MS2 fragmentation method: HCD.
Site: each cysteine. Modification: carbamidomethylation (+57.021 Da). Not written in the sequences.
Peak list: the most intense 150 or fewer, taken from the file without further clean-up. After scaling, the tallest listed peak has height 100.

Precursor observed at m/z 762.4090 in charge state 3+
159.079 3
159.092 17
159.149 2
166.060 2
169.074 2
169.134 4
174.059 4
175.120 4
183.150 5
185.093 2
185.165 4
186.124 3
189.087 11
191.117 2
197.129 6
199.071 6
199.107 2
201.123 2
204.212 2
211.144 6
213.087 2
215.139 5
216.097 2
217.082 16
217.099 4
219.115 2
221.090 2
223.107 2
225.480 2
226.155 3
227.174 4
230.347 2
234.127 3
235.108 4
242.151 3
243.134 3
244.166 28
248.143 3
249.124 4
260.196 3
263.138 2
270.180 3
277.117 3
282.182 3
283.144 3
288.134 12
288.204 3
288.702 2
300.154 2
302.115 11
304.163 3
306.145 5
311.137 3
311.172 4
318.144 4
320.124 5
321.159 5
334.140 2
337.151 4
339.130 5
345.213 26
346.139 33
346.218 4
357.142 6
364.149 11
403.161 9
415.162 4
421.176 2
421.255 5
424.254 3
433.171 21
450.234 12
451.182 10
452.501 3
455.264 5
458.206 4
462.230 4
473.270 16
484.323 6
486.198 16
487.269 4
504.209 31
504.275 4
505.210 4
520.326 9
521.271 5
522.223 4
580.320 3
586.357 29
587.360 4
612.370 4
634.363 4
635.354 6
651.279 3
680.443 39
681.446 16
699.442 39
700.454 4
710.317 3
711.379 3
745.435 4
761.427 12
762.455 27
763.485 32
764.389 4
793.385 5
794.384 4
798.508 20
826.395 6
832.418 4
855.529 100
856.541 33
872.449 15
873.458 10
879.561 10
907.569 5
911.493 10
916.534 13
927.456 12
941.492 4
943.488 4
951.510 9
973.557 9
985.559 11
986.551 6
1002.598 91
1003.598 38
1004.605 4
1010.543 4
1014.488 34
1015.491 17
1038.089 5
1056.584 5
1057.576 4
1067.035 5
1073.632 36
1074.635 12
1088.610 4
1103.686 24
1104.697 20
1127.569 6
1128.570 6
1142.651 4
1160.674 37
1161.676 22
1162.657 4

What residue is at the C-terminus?
The residue is lysine (K).

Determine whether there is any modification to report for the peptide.
No modification to report.

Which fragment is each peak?
855.529 is y8; 1002.598 is y9; 699.442 is y6; 1003.598 is y9 isotope; 1160.674 is y11; 1073.632 is y10; 346.139 is internal DTF-H2O; 586.357 is y5; 244.166 is y2; 345.213 is y3; 1161.676 is y11 isotope; 798.508 is y7; 217.082 is a2; 473.270 is y4; 1074.635 is y10 isotope; 288.134 is internal FSA-H2O; 364.149 is internal DTF; 451.182 is internal DTFS; 306.145 is internal FSA; 455.264 is y4-H2O; 249.124 is internal TF; 227.174 is internal LL; 1004.605 is y9 2nd isotope; 235.108 is internal FS; 1142.651 is y11-H2O; 346.218 is y3 isotope; 217.099 is internal FS-H2O; 587.360 is y5 isotope; 242.151 is internal LQ; 226.155 is y2-H2O; 304.163 is internal FGV; 270.180 is internal GVI; 199.107 is internal TP

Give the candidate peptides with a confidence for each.
1) DEKLLYDTFSAFGVILQTPK [99%]

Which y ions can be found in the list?
y2, y3, y4, y5, y6, y7, y8, y9, y10 and y11.

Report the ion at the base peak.
At m/z 855.529 the ion is y8, which denotes the last 8 residues (GVILQTPK), charge 1+.

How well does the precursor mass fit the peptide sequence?
Theory gives m/z 762.4070; the error is then +2.7 ppm.